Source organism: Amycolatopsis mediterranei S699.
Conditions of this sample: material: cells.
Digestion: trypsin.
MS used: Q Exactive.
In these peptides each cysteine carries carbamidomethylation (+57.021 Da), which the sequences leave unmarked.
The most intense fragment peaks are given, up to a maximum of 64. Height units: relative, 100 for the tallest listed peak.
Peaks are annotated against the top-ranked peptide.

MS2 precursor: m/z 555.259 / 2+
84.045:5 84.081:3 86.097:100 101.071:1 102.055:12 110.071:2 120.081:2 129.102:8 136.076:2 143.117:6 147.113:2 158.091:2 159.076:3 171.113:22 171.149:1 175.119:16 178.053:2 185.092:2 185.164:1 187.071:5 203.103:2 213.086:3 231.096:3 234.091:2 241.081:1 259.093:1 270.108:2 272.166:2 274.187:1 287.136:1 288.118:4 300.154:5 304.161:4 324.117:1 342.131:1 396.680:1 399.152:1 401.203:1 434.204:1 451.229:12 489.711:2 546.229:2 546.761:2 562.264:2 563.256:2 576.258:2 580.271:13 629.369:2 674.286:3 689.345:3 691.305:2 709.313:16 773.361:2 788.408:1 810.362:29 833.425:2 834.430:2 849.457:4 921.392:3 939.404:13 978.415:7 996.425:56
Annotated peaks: 84.045 imm. E-H2O | 86.097 imm. L/I | 102.055 imm. E | 120.081 imm. F | 143.117 a2 | 158.091 y1-NH3 | 159.076 GE-CO internal | 171.113 b2 | 175.119 y1 | 187.071 GE internal | 203.103 ET-CO internal | 213.086 ET-H2O internal | 231.096 ET internal | 241.081 EE-H2O internal | 259.093 EE internal | 270.108 GET-H2O internal | 287.136 y2-NH3 | 288.118 GET internal | 300.154 b3 | 304.161 y2 | 396.680 y6-H2O++ | 401.203 b4 | 434.204 y3-NH3 | 451.229 y3 | 489.711 y8-H2O++ | 562.264 y4-H2O | 580.271 y4 | 691.305 y5-H2O | 709.313 y5 | 810.362 y6 | 921.392 y7-H2O | 939.404 y7 | 978.415 y8-H2O | 996.425 y8
Top candidate: IGETEEFER
Match probability: 99%
PTMs: none
Calculated mass: 1108.5037 Da
Cleavages seen: 8 of 8
Protein match: DUF3151 domain-containing protein (RAM_46710, A0A9R0P7S9)
Species: Amycolatopsis mediterranei